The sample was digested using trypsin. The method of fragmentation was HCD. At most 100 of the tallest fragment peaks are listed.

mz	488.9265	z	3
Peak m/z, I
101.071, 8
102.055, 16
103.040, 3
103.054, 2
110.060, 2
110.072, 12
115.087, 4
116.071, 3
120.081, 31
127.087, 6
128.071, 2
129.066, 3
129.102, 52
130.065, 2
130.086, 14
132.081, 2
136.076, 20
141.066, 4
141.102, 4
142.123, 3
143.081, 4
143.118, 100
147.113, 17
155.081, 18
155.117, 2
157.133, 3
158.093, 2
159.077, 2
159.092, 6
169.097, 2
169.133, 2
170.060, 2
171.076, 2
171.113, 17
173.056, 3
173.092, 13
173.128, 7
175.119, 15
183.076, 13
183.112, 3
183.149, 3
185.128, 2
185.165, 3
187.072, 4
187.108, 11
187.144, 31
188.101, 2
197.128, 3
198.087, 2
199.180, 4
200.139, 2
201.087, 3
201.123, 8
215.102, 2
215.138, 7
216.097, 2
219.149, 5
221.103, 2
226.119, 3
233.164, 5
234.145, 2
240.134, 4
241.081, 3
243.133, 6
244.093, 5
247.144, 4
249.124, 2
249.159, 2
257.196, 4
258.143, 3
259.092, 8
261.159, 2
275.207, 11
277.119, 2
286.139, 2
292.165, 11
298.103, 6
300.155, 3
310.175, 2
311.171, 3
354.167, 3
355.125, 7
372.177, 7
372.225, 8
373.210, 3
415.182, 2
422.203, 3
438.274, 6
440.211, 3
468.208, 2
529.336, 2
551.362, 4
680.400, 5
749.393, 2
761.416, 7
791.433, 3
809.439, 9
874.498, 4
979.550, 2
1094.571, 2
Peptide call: GIEADGIEELYKK (0.50); or GIEADGLEELYKK (0.50)
The I/L forms fit the peaks equally well.
Measured neutral mass: 1463.758 Da
Interpreted peaks for the leading candidate:
143.12 a2
129.10 y1-H2O
136.08 Y immonium
171.11 b2
147.11 y1
102.06 E immonium
130.09 y1-NH3
275.21 y2
809.44 y6
372.18 int IEE
438.27 y3
244.09 int ADG
680.40 y5
257.20 y2-H2O
791.43 y6-H2O
354.17 int IEE-H2O
300.16 b3
286.14 int DGI
468.21 b5-H2O
979.55 y8
1094.57 y9
415.18 int DGIE